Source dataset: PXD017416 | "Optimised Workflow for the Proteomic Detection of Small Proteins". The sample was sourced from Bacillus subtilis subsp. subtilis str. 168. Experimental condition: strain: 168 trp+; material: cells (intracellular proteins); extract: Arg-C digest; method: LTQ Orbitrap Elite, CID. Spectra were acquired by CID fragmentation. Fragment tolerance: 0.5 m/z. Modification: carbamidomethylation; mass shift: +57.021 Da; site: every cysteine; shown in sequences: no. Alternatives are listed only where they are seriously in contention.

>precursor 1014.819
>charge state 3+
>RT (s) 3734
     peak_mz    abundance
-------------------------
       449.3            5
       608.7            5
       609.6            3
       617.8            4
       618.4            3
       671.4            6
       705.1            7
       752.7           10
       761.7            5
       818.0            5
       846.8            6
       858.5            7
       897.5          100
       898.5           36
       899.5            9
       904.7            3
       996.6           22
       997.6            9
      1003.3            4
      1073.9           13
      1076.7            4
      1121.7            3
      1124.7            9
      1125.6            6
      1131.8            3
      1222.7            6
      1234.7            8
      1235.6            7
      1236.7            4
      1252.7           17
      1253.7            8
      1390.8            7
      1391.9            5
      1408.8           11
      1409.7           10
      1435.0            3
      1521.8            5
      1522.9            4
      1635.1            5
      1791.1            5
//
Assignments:
m/z 897.5: y7
m/z 898.5: y7 isotope
m/z 996.6: y8
m/z 1252.7: y10
m/z 1073.9: b19^2+
m/z 1408.8: y12
m/z 752.7: b13-H2O^2+ or y13-H2O^2+
m/z 1124.7: y9
m/z 997.6: y8 isotope
m/z 1234.7: b10
m/z 1253.7: y10 isotope
m/z 1235.6: b10 isotope
m/z 1125.6: y9 isotope
m/z 671.4: y5
m/z 846.8: b15^2+
m/z 1791.1: b16
m/z 449.3: y7^2+
m/z 1003.3: y18-H2O^2+
m/z 1131.8: y20-H2O^2+
m/z 1435.0: b25^2+
m/z 1121.7: b9
Putative peptide: (pyro)-QLMDEYEKTLSSIIGVQQVPEEETHR
Estimated probability: 99%
Elemental formula: C131H208N34O47S
Bonds covered: 10 of 25
Stretches of unproven order: Q1-T9, S11-I14, P20-E21, E22-H25